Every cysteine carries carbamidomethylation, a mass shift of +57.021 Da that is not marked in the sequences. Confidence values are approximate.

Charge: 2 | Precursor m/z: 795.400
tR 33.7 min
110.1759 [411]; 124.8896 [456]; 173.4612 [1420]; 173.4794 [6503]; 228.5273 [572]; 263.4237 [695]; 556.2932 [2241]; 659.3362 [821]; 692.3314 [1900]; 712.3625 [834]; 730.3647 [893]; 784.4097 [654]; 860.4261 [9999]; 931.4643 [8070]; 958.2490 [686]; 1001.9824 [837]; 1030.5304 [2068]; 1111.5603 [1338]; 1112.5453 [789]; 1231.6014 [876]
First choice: SALSSNVAPAPGSFER
Chance of being right: 0.90
Other contenders: none in contention
Mods: none | Molecular formula: C68H108N20O24 | Calculated monoisotopic mass: 1588.7845 Da | Share of listed intensity explained: 61% | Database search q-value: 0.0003 | Protein match: V-type proton ATPase catalytic subunit A (vma1, B6JY11)
Peak annotations:
- 860.4261: y8
- 931.4643: y9
- 1030.5304: y10
- 692.3314: y6
- 730.3647: b8
- 1231.6014: y12
- 712.3625: b8-H2O
- 659.3362: b7

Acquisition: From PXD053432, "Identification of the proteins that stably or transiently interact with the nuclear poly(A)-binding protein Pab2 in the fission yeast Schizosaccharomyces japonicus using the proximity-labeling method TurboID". Derived from Schizosaccharomyces japonicus. The study asks which proteins stably or transiently associate with the nuclear poly(A)-binding protein Pab2 in fission yeast Schizosaccharomyces japonicus, as part of work on Pab2's role in centromeric heterochromatin. Biotinylated proteins from a strain expressing Pab2-TurboID were compared with those from the untagged parental strain. The digesting enzyme was trypsin. Fragment spectra were generated by HCD and measured on Orbitrap Fusion.